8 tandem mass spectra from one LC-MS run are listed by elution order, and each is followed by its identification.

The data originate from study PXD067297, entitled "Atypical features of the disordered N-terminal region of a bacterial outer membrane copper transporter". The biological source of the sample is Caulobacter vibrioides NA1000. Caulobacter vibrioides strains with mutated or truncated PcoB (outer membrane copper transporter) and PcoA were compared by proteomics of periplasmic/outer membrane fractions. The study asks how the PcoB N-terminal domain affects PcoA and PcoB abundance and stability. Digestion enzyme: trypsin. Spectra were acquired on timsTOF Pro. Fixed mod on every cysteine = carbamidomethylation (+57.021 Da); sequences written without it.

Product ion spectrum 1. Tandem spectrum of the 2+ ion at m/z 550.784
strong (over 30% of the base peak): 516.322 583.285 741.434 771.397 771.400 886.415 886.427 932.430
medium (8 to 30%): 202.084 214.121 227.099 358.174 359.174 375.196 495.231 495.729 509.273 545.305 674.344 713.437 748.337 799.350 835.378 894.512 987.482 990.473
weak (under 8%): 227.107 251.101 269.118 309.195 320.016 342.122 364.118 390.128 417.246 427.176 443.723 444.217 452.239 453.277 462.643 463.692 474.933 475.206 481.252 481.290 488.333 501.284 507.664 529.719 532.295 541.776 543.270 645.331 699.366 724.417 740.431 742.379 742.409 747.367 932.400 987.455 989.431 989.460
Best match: ITDPEAVAER 0.99
Formula: C46H77N13O18 | Neutral mass: 1099.553 Da
Fragment matches: y3+ (375.196), y5+ (545.305), y6+ (674.344), y7+ (771.400), y8+ (886.427), y8++ (443.723), y9+ (987.482), y3-NH3+ (358.174), prec-H2O++ (541.776)

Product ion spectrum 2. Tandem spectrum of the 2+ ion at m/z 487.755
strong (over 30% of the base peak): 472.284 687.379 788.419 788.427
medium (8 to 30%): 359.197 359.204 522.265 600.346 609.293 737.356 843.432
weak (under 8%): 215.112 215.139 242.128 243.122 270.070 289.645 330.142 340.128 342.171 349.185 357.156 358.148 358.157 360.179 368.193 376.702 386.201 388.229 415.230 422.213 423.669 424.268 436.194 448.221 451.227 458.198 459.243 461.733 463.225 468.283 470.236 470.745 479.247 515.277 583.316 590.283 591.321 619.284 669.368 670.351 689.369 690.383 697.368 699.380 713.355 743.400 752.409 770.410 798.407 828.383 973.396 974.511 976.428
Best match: WTSQLPSR 0.99
Formula: C43H67N13O13 | Neutral mass: 973.495 Da
Fragment matches: y3+ (359.204), y4+ (472.284), y5+ (600.346), y6+ (687.379), y7+ (788.427), b6+ (713.355), y5-NH3+ (583.316), y6-H2O+ (669.368), y6-NH3+ (670.351), y7-H2O+ (770.410), y7-NH3++ (386.201), b3-H2O+ (357.156), prec-NH3++ (479.247), prec+ (974.511)

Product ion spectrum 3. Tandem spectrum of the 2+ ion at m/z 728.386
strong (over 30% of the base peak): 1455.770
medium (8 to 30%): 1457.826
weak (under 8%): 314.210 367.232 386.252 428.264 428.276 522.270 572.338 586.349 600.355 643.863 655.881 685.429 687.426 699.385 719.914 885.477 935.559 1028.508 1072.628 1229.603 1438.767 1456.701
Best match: LLSAWGEGVDRPR 0.90
Formula: C64H102N20O19 | Neutral mass: 1454.757 Da
Fragment matches: y3+ (428.276), y6+ (699.385), y11+ (1229.603), b3+ (314.210), b10+ (1028.508), b4-H2O+ (367.232), prec+ (1455.770)
Probably mixed in: VADVHHLLPASGLK (2+, m/z 728.92): b5+ (522.270), y6+ (572.338), y7+ (685.429), y10+ (1072.628)

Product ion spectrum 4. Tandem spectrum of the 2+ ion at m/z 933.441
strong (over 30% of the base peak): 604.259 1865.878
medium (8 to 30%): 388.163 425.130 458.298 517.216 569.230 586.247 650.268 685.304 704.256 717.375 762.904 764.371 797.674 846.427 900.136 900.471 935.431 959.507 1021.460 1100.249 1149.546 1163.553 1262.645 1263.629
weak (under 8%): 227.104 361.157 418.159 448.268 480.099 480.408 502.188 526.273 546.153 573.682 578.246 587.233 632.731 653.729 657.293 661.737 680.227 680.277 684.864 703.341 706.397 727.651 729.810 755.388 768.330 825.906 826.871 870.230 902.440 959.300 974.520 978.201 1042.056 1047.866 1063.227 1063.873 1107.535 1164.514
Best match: SESSNVVGM[Oxidation]IEGSDPTLK 0.90
Formula: C76H128N20O32S | Neutral mass: 1864.867 Da
Fragment matches: y4+ (458.298), y7+ (717.375), y8+ (846.427), y9+ (959.507), y11+ (1163.553), y12+ (1262.645), b6+ (604.259), b6-H2O+ (586.247), b6-NH3+ (587.233), b7-H2O+ (685.304), prec+ (1865.878), int. ESSN (418.159)

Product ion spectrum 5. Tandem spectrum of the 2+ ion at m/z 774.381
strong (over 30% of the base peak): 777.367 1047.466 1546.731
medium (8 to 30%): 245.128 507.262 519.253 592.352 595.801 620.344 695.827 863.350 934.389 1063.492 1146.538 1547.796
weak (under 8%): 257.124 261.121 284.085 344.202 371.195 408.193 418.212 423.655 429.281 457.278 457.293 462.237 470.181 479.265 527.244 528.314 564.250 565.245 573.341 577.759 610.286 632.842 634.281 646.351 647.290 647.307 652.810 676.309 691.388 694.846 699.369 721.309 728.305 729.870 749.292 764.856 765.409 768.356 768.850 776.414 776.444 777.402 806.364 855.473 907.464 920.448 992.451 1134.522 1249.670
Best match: GKDLAAWIEGECAK 0.90
Formula: C67H106N18O22S | Neutral mass: 1546.747 Da
Fragment matches: y5+ (564.250), y7+ (806.364), y8+ (992.451), y9+ (1063.492), y10+ (1134.522), b8+ (855.473)

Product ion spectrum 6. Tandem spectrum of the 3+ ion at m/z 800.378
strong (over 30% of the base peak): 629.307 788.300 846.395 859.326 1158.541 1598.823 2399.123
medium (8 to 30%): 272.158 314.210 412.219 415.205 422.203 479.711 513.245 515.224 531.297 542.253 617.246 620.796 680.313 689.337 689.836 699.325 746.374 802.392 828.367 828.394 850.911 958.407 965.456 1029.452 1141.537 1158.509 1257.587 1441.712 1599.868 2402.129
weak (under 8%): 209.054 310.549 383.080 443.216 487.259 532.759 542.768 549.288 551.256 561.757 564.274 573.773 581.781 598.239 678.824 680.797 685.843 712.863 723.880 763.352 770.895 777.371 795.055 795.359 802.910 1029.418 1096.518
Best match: HANFAGTFPTGGVLAVAGDDHGCK 0.90
Formula: C104H155N31O33S | Neutral mass: 2398.112 Da
Fragment matches: y7+ (788.300), y8+ (859.326), y9+ (958.407), y9++ (479.711), y10+ (1029.452), y10++ (515.224), y16++ (777.371), y17++ (850.911), y20++ (965.456), b7+ (699.325), b8+ (846.395), b11++ (551.256), b12+ (1158.541), b13+ (1257.587), b13++ (629.307), b14++ (685.843), b15+ (1441.712), b16++ (770.895), y5-H2O+ (598.239), b8-H2O+ (828.367), b11-H2O++ (542.253), b13-NH3++ (620.796), b15-NH3++ (712.863), prec+ (2399.123), int. PTGGV (412.219)

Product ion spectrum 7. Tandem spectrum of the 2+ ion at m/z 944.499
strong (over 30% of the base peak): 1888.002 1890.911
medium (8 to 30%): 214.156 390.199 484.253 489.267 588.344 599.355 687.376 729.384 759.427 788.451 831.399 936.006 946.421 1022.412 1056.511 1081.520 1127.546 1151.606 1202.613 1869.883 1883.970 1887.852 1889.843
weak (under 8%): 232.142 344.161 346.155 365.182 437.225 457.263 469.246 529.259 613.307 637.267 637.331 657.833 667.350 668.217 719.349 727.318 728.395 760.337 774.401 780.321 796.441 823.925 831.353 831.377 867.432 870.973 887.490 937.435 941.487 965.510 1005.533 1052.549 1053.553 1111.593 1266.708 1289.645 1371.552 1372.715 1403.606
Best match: QIIMLSGDNQTVVSAVGR 0.90
Formula: C79H138N24O27S | Neutral mass: 1886.983 Da
Fragment matches: y2+ (232.142), y6+ (588.344), y8+ (788.451), y12+ (1202.613), y13+ (1289.645), y16++ (823.925), b5+ (599.355), b4-NH3+ (469.246), a2+ (214.156), prec-NH3++ (936.006)

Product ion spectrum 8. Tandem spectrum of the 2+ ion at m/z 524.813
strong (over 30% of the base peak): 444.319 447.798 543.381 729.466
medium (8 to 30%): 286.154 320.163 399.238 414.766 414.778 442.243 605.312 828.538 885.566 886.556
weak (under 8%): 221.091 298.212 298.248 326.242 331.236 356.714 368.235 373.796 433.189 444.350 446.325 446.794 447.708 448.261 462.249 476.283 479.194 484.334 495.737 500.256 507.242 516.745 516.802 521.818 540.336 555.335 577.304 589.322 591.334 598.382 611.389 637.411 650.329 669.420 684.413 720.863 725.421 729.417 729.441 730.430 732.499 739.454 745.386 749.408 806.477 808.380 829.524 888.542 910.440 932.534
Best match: YGVWVILAK 0.99
Formula: C53H81N11O11 | Neutral mass: 1047.611 Da
Fragment matches: y3+ (331.236), y4+ (444.319), y5+ (543.381), y6+ (729.466), y7+ (828.538), y7++ (414.766), y8+ (885.566), b2+ (221.091), b3+ (320.163), b5+ (605.312), int. VW (286.154), int. ILA (298.212), int. WVI (399.238), int. GVWV (442.243)